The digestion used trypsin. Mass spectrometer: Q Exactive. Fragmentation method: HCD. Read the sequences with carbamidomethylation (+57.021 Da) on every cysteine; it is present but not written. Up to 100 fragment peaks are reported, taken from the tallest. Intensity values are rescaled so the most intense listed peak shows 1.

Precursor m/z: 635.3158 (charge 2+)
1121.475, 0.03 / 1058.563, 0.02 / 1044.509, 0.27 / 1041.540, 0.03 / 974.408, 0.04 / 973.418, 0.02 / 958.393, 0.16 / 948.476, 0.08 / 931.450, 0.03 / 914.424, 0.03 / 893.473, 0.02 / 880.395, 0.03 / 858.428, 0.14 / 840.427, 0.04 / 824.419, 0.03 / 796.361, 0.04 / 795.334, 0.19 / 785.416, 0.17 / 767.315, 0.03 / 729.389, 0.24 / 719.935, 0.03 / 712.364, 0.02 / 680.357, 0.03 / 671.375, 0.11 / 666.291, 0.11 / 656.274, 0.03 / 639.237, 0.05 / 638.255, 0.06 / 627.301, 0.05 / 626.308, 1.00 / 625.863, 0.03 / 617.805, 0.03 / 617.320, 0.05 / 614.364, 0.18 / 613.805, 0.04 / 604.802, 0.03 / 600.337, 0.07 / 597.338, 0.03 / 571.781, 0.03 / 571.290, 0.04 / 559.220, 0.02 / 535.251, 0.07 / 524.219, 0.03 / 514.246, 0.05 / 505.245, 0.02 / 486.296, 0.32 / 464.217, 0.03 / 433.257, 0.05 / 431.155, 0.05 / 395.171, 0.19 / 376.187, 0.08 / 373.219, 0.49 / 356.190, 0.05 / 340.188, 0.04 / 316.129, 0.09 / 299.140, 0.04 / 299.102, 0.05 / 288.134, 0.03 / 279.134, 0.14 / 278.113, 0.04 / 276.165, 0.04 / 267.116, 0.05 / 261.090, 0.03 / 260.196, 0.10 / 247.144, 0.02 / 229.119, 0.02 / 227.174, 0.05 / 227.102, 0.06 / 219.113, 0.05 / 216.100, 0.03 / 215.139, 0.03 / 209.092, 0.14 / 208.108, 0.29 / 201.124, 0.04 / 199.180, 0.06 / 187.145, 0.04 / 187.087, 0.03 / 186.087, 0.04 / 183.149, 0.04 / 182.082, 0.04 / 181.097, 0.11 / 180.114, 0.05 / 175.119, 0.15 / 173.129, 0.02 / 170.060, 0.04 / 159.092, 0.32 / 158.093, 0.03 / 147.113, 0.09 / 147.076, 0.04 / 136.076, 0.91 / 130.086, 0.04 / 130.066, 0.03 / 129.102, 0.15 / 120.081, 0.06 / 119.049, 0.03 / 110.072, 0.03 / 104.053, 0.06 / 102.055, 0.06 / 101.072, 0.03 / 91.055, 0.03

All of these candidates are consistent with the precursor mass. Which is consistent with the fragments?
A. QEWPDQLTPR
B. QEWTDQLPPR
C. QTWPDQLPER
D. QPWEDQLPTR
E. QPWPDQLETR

It is D, QPWEDQLPTR. In terms of matched b and y ions, the counts are 7 for A, 2 for B, 2 for C, 10 for D and 5 for E.

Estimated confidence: 0.99
Matched peaks:
ion	m/z
a1	101.072
immonium E	102.055
y1-17	158.093
immonium W	159.092
y1	175.119
b2-18	208.108
b2-17	209.092
y2	276.165
int WE-28	288.134
int WE	316.129
y3-17	356.190
y3	373.219
b3-17	395.171
int WED	431.155
y4	486.296
y8-17^2+	514.246
b4-17	524.219
y9^2+	571.290
y5-17	597.338
y5	614.364
parent-18^2+	626.308
b5-18	638.255
b5-17	639.237
b5	656.274
y6-17	712.364
y6	729.389
y7-18	840.427
y7	858.428
b7-17	880.395
y8	1044.509
Another precursor seems to contribute: KGYDAMEYYNANPELK (3+, m/z 635.96): y1 147.113, y2 260.196, b4 464.217, b5 535.251, y5 600.337, b6 666.291, y6 671.375, y7 785.416, b7 795.334, y8 948.476, b8 958.393